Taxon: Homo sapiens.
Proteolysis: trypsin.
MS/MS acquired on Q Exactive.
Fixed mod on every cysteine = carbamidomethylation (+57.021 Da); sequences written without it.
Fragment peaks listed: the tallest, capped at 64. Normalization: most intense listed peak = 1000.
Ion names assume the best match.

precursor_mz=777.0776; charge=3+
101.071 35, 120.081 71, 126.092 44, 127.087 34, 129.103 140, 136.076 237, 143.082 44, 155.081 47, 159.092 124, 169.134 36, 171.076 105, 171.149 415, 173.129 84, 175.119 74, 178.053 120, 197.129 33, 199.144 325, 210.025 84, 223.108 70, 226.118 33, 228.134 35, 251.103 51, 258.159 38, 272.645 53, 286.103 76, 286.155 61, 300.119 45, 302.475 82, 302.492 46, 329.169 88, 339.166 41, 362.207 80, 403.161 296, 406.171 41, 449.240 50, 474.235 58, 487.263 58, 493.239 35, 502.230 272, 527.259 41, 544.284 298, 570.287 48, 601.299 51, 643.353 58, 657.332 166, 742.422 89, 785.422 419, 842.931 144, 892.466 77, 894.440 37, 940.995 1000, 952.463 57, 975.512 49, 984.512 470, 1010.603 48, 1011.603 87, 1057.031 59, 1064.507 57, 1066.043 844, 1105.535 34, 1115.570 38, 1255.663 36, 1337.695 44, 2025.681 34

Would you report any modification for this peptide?
Modifications to report: none.

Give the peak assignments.
127.087 (int(PG-28)); 136.076 (imm. Y); 155.081 (int(PG)); 169.134 (int(PV-28)); 171.149 (a2); 175.119 (y1); 197.129 (int(PV)); 199.144 (b2); 223.108 (int(YS-28)); 251.103 (int(YS)); 258.159 (y2-18); 272.645 (y5^2+); 362.207 (b3); 449.240 (b4); 527.259 (y5-17); 544.284 (y5); 643.353 (y6); 742.422 (y7); 785.422 (y15^2+); 842.931 (y16^2+); 892.466 (y17^2+); 940.995 (y18^2+); 975.512 (y19-18^2+); 984.512 (y19^2+); 1057.031 (y20-18^2+); 1066.043 (y20^2+); 1115.570 (y21^2+); 1255.663 (y12)

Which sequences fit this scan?
1) VVYSPVDGTRPSESIVVPGNTR [0.99]

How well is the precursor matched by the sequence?
The error is +1.5 ppm, given a calculated m/z of 777.0764.

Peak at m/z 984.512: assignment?
At m/z 984.512: y19^2+, corresponding to the last 19 residues (SPVDGTRPSESIVVPGNTR), charge 2+.

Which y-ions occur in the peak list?
y1, y5, y6, y7, y12, y15, y16, y17, y18, y19, y20 and y21.